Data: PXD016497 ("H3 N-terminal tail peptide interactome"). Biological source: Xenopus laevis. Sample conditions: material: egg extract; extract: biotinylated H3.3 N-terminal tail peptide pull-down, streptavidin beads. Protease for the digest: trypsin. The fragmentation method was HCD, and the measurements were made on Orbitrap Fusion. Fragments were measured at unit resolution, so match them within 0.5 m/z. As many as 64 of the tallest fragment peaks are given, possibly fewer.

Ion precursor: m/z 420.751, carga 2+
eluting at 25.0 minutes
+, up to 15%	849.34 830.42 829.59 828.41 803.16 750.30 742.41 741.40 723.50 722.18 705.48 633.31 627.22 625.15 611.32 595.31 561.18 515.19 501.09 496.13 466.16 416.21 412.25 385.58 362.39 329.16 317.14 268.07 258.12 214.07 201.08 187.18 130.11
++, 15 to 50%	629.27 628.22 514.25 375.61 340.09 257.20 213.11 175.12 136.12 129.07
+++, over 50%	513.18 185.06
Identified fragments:
m/z 175.12: y1 +R
m/z 317.14: y3 +AA
m/z 416.21: y4 +V
m/z 513.18: y5 +P
m/z 257.20: y5²⁺
m/z 628.22: y6 +D
m/z 741.40: y7 +I
m/z 213.11: b2 +VI
m/z 595.31: b6
m/z 611.32: y6-NH3
m/z 362.39: y7-H2O²⁺
m/z 185.06: a2
m/z 629.27: y6 iso1
m/z 742.41: y7 iso1
Best match: VIDPVAAR
Certainty: confident, 99%
Monoisotopic mass: 839.4865 Da; Intensity explained: 54%; Cleavages seen: 7 of 7; Protein match: Bifunctional glutamate/proline--tRNA ligase (eprs1.L, A0A8J1KP01); Position in protein: 546-553; Taxon: Xenopus laevis; Measured neutral mass: 839.487 Da; Order taken from the database: none